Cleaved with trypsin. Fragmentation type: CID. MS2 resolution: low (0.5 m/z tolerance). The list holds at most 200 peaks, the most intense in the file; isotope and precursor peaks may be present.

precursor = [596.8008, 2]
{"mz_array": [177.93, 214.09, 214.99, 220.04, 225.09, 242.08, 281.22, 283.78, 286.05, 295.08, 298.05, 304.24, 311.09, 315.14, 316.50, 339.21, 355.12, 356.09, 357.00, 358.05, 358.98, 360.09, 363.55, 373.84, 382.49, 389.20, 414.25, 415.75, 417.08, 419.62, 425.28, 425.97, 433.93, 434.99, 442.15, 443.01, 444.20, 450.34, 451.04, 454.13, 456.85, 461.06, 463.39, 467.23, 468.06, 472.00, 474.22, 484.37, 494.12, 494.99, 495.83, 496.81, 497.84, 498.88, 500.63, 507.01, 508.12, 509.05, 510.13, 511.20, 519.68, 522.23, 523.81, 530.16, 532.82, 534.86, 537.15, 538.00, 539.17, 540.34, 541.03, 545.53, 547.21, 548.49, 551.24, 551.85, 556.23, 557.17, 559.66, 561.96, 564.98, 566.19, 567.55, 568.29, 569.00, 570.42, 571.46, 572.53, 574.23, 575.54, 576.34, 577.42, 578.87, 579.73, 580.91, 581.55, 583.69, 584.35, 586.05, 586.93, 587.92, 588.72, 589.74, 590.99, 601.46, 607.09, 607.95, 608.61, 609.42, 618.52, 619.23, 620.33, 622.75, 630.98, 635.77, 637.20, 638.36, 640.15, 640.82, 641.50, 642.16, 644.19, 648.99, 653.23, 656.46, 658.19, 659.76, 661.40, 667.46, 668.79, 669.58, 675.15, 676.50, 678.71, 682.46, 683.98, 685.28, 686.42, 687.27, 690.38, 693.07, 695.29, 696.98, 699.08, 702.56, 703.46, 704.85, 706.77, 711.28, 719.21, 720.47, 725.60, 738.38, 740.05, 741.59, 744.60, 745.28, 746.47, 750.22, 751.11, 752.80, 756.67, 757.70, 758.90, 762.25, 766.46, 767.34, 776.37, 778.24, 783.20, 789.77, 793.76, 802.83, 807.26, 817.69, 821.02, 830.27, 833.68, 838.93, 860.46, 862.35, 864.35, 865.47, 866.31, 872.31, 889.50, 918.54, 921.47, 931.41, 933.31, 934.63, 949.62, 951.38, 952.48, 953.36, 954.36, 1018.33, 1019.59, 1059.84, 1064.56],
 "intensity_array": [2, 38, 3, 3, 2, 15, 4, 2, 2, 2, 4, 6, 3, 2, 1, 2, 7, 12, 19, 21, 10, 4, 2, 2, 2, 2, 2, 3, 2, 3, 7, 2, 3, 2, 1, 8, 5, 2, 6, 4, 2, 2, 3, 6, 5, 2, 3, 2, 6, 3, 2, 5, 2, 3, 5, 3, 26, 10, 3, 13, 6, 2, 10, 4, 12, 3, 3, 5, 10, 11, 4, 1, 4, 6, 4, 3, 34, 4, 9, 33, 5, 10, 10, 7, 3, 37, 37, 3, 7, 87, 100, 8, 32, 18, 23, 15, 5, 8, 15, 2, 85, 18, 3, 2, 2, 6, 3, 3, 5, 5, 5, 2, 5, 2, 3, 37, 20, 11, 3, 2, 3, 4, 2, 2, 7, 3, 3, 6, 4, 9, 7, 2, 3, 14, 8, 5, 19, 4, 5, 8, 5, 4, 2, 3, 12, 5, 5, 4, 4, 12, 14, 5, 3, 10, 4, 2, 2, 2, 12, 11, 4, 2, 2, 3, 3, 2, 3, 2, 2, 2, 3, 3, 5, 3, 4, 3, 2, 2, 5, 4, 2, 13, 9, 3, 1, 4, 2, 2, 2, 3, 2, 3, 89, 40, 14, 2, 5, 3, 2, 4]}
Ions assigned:
y4: 508.12
y5 +E: 637.20
y6 +I: 750.22
y7 +N: 864.35
y8 +S: 951.38
y9 +L: 1064.56
y9++: 532.82
b2 +(cam)-AL: 242.08
b4 +SN: 443.01
b5 +I: 556.23
b6 +E: 685.28
b9 +GFE: 1018.33
y5-H2O: 619.23
b3-H2O: 311.09
b5-NH3: 539.17
a2: 214.09
prec-H2O++: 587.92
y4 iso1: 509.05
b5 iso1: 557.17
y5-H2O iso1: 620.33
y5 iso1: 638.36
b6 iso1: 686.42
y7 iso1: 865.47
y8 iso1: 952.48
Peptide call: (cam)-ALSNIEGFER - 0.75; alternatively something unlisted - 0.25
Neutral mass: 1191.587 Da